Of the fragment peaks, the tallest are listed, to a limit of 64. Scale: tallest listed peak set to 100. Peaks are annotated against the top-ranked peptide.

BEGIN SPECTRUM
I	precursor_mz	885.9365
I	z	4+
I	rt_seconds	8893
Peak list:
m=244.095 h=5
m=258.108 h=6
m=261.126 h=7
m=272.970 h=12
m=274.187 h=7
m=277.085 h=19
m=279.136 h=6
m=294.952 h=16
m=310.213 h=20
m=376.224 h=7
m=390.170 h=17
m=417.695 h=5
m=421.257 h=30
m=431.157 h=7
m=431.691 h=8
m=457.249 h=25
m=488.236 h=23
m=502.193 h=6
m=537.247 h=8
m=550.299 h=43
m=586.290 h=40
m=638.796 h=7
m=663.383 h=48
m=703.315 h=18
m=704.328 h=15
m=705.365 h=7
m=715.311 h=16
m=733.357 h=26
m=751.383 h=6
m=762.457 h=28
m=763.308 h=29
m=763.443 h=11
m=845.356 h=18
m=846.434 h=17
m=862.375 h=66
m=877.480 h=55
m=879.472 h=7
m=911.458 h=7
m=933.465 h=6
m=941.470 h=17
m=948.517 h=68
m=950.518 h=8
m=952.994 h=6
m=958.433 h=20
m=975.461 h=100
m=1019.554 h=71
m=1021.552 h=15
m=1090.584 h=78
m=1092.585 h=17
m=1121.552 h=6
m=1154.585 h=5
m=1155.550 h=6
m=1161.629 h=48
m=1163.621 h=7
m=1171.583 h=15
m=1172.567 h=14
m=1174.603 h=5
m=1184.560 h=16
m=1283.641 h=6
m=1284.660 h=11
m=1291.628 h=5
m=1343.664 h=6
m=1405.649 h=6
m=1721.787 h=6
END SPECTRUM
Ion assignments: 244.095 (int. NE), 258.108 (int. AAD), 261.126 (int. LM[Oxidation]), 274.187 (y2), 277.085 (int. M[Oxidation]E), 310.213 (int. VIP), 390.170 (int. LM[Oxidation]E), 421.257 (y3), 431.157 (int. PDM[Oxidation]A), 457.249 (int. PVLM[Oxidation]), 502.193 (int. PDM[Oxidation]AA), 550.299 (y4), 586.290 (int. PVLM[Oxidation]E), 663.383 (y5), 733.357 (int. PVLM[Oxidation]EF), 762.457 (y6), 763.308 (b7), 845.356 (b8-NH3), 862.375 (b8), 877.480 (y7), 911.458 (b9-CH4SO), 948.517 (y8), 958.433 (b9-NH3), 975.461 (b9), 1019.554 (y9), 1090.584 (y10), 1161.629 (y11), 1171.583 (b11), 1283.641 (y23^2+), 1284.660 (b12)
Possible identities:
* FPDM[Oxidation]AANVIPVLM[Oxidation]EFLSDNNEAAAADVLEFVR: probable
Modifications: oxidation on M4 and oxidation on M13
Formula: C157H242N38O51S2
Monoisotopic mass: 3539.6953 Da
Precursor error: +6.1 ppm
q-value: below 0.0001
From protein: Coatomer subunit beta (COPB1, P53618)
Protein's organism: Homo sapiens
Order taken from the database: F1-N7, P10-V11, M13-E21, V31-R32

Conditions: Sample origin: Homo sapiens. The proteins underwent trypsin digestion. Spectra were recorded on Q Exactive Plus using HCD fragmentation.